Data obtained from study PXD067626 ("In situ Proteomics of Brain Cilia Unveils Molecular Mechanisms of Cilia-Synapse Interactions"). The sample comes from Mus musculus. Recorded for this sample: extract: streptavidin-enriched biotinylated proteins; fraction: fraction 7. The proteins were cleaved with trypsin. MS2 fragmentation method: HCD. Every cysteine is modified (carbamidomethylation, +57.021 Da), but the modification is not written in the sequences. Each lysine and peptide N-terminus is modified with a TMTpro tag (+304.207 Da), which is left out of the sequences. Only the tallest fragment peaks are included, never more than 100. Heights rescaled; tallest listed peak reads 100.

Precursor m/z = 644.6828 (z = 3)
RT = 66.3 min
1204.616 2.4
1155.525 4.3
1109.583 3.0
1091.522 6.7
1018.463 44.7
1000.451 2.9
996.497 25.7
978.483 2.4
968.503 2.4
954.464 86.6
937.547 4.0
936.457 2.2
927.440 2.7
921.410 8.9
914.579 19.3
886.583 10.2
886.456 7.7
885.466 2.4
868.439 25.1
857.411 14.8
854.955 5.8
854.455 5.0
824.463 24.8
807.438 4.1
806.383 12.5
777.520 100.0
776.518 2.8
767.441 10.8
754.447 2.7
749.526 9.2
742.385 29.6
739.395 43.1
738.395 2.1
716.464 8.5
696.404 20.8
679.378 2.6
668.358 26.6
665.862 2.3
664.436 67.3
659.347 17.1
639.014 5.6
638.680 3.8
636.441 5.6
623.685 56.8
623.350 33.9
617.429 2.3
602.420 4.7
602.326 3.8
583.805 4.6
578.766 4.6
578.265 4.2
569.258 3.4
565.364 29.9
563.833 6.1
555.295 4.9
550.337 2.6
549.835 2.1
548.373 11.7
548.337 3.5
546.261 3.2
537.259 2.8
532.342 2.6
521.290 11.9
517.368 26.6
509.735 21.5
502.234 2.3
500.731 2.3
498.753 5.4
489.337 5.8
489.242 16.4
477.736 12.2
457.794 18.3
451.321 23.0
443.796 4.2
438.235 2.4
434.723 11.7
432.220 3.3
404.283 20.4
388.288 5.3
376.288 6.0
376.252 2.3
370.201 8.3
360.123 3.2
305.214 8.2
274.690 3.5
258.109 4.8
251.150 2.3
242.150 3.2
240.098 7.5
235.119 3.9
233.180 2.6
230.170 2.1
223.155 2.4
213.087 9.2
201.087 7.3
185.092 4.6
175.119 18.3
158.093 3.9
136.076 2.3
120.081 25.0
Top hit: VLFLHPDM[+15.9949]GIGGAER
Reliability: secure
Lower-ranked matches: none found
Mods: oxidation on M8
Elemental formula: C80[13C]7H139N21[15N]2O24S
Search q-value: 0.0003
Protein: Alpha-1,3/1,6-mannosyltransferase ALG2 (Alg2, Q9DBE8)
Location: 17-31
Peptide ends: one end was not made by the enzyme
Labelled peaks:
mz,ion
120.081,F immonium
158.093,y1-NH3
175.119,y1
240.098,internal GAE-H2O
258.109,internal GAE
305.214,cleaved tag
360.123,internal PDM[+15.9949]
376.288,a1
404.283,b1
432.220,y4
457.794,b5++
477.736,y10-CH4SO++
489.242,y5
500.731,y10-H2O++
509.735,y10++
517.368,b2
563.833,b7++
569.258,y11-H2O++
578.265,y11++
578.766,y11++ isotope
602.326,y6
623.350,prec-CH4SO+++
623.685,prec-CH4SO+++ isotope
636.441,a3
638.680,prec-H2O+++
639.014,prec-NH3+++
659.347,y7
664.436,b3
665.862,b9++
742.385,y8-CH4SO
749.526,a4
777.520,b4
806.383,y8
857.411,y9-CH4SO
886.583,a5
914.579,b5
921.410,y9
954.464,y10-CH4SO
1000.451,y10-H2O
1018.463,y10
1091.522,y11-CH4SO
1155.525,y11
1204.616,y12-CH4SO